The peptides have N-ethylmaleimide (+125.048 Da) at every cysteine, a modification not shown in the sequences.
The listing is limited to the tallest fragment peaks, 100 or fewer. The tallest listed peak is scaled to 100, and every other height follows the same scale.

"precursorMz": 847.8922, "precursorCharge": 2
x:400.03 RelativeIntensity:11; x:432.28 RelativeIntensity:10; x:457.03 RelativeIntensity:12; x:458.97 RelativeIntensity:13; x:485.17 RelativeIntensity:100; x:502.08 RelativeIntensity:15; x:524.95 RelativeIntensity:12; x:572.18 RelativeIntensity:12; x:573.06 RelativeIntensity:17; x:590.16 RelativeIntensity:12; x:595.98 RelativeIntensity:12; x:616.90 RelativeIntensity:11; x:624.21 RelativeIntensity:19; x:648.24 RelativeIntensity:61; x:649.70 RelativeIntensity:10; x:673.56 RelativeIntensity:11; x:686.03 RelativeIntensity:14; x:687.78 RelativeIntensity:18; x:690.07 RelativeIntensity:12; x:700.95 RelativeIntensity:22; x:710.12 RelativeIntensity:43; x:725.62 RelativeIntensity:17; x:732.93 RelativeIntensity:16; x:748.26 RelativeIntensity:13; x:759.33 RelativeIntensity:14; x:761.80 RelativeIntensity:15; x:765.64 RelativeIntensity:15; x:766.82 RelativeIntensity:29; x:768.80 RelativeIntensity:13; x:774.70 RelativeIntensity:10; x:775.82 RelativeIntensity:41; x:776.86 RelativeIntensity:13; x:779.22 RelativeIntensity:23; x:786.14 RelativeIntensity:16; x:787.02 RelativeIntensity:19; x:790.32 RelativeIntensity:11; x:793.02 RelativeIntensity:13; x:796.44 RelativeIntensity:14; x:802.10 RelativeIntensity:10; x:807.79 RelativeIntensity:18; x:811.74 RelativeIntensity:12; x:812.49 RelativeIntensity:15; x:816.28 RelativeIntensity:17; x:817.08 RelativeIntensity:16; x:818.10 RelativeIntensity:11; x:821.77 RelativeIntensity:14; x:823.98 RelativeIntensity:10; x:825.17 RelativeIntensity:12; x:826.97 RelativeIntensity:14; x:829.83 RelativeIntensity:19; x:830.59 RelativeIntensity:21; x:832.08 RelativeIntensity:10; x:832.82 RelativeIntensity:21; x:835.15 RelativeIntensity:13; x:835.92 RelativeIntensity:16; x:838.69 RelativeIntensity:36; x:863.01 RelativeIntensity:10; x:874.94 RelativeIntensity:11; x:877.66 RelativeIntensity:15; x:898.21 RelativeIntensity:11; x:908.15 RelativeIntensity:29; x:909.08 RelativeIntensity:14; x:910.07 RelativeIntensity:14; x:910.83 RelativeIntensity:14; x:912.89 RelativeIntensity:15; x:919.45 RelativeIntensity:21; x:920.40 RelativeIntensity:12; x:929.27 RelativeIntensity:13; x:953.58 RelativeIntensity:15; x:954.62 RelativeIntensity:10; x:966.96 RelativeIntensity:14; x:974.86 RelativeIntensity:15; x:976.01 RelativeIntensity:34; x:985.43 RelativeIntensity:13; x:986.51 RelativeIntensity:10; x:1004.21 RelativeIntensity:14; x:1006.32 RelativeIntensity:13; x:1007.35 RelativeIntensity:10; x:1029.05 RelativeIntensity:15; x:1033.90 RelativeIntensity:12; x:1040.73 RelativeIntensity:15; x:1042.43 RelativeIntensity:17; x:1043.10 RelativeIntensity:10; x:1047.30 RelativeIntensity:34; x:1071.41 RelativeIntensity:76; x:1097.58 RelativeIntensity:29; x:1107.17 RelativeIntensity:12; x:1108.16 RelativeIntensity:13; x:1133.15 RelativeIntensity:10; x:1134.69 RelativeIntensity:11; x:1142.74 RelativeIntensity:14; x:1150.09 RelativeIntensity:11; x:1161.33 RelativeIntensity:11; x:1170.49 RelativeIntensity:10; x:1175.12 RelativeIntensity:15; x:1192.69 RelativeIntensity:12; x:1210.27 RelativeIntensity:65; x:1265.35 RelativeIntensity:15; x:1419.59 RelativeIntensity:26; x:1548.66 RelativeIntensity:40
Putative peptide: TEYMVYEMYPQIK
Match probability: 0.99
Also possible: nothing close
Formula: C78H115N15O23S2
Error: -2.0 ppm
Precursor neutral mass: 1693.770 Da
Residues the ladder does not order: T1-E2, Y3-M4, P10-I12
Fragment annotation: 485.17 y4, 1071.41 y8, 1210.27 b9, 648.24 y5, 1548.66 b12, 838.69 precursor-18^2, 1047.30 b8, 908.15 y7, 779.22 y6, 624.21 b5, 732.93 y11^2, 909.08 y7 M+1, 524.95 b4, 898.21 b7-18, 1170.49 y9

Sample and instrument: Proteins were digested with trypsin. Spectra from Orbitrap Fusion Lumos, fragmentation method CID. Fragment tolerance: 0.5 m/z.